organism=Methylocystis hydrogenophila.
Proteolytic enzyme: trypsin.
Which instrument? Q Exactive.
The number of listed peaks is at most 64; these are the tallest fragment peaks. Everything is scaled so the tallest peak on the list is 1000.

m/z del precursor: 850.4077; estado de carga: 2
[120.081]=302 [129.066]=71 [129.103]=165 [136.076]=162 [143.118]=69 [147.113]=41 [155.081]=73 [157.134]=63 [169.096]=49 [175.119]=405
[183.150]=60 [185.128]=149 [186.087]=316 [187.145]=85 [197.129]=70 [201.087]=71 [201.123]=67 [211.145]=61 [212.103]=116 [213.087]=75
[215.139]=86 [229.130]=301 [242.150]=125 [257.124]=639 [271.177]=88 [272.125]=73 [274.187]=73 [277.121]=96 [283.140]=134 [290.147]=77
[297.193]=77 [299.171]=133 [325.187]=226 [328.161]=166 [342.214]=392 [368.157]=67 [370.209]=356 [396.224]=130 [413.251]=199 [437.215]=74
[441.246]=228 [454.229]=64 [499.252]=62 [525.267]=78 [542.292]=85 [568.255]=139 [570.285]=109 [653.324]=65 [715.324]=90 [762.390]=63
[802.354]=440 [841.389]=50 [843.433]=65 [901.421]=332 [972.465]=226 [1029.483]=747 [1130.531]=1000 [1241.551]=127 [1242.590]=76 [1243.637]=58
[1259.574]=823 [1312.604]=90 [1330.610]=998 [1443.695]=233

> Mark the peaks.
ion	m/z
immonium F	120.081
b2+	129.066
int(AL-CO)	157.134
y1+	175.119
int(AL)	185.128
b3+	186.087
int(AE)	201.087
a4+	229.130
int(GAL)	242.150
b4+	257.124
y2+	290.147
int(GGAL)	299.171
a5+	342.214
b5+	370.209
a6+	413.251
y3+	437.215
b6+	441.246
a7+	542.292
y4+	568.255
b7+	570.285
b8-H2O+	653.324
y5+	715.324
y6+	802.354
y7+	901.421
y8+	972.465
y9+	1029.483
y10+	1130.531
y11+	1259.574
y12-H2O+	1312.604
y12+	1330.610
y13+	1443.695

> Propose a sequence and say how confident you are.
AGGALAETGAVSFMFDR [almost certain, 99%]

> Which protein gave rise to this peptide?
Probable transcriptional regulatory protein LMG27198_03830 (LMG27198_03830, A0A9W6GQY7, Methylocystis echinoides), residues 119 to 135 (not unique: other genes encoding it, 1).

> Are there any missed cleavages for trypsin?
It has none.

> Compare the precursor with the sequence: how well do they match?
Using the theoretical m/z of 850.4091, one obtains an error of -1.6 ppm.

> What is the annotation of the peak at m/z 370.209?
The signal at m/z 370.209 corresponds to b5+, namely the first 5 residues (AGGAL), charge 1+.